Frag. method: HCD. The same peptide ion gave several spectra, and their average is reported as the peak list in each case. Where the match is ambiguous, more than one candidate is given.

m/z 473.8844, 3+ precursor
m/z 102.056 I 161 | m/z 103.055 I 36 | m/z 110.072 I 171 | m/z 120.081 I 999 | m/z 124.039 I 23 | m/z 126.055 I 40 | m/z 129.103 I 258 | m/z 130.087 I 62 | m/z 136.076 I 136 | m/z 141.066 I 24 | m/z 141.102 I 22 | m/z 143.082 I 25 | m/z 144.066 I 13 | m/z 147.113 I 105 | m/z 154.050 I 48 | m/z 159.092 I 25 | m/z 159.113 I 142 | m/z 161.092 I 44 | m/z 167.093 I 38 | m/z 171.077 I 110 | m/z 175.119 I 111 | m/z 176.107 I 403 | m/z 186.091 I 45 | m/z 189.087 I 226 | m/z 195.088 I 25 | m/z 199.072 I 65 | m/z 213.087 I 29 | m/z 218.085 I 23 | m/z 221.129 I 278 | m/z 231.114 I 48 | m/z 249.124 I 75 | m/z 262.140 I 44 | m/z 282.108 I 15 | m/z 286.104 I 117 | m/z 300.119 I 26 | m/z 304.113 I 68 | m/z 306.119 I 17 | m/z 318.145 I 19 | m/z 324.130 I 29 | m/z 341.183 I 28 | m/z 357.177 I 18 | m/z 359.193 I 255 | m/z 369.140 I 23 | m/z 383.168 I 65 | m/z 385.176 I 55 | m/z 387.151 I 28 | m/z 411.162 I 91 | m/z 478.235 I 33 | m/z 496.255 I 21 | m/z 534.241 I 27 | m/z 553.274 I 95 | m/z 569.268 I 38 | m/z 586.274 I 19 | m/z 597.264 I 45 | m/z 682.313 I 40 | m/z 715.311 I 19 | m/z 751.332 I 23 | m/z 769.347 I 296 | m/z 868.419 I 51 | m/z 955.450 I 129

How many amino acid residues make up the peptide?
Peptide length = 13 residues.

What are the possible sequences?
FTSESVSEGHPDK
P(correct): 99%

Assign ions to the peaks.
147.113: y1 +K, 262.140: y2 +D, 359.193: y3 +P, 496.255: y4 +H, 553.274: y5 +G, 682.313: y6 +E, 769.347: y7 +S, 385.176: y7 2+, 868.419: y8 +V, 955.450: y9 +S, 249.124: b2 +FT, 129.103: y1-H2O, 130.087: y1-NH3, 341.183: y3-H2O, 478.235: y4-H2O, 751.332: y7-H2O, 534.241: y10-NH3 2+, 231.114: b2-H2O, 318.145: b3-H2O, 221.129: a2, 161.092: internal TS-CO, 167.093: internal GH-CO, 171.077: internal TS-H2O, 189.087: internal TS, 195.088: internal GH, 213.087: internal PD, 286.104: internal SES-H2O, 304.113: internal SES, 306.119: internal EGH-H2O, 324.130: internal EGH, 411.162: internal SEGH, 102.056: Imm-E, 110.072: Imm-H, 120.081: Imm-F

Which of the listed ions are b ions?
b2.